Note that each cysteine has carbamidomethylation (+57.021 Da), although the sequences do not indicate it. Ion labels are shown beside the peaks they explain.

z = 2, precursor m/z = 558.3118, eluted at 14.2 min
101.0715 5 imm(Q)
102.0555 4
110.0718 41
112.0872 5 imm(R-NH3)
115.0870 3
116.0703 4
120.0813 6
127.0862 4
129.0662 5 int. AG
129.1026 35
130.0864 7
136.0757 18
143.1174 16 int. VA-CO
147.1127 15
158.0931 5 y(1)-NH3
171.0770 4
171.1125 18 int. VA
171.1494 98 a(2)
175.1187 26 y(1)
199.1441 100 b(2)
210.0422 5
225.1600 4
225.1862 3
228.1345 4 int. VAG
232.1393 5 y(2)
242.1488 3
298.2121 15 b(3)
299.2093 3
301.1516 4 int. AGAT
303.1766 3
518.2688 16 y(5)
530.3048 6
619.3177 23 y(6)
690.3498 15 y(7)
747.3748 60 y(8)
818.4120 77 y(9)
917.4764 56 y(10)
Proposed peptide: VVVAGATGQTGR
Estimated probability: 0.99
Modified residues: none | Elemental formula: C46H82N16O16 | Calculated mass: 1114.6095 Da | Error: -0.4 ppm | Bond coverage: 8 of 11 | Taxon: Phaeodactylum tricornutum | Observed mass: 1114.609 Da | Residues whose order the peaks leave open: G8-T10

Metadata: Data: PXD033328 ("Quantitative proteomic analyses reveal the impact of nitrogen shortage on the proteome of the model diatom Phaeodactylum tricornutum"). The sample is from Phaeodactylum tricornutum. Sample conditions: strain: Pt1 CCMP2561; material: cells; time: 7 days. The peptides result from digestion with trypsin. MS/MS on Q Exactive HF, fragmentation by HCD.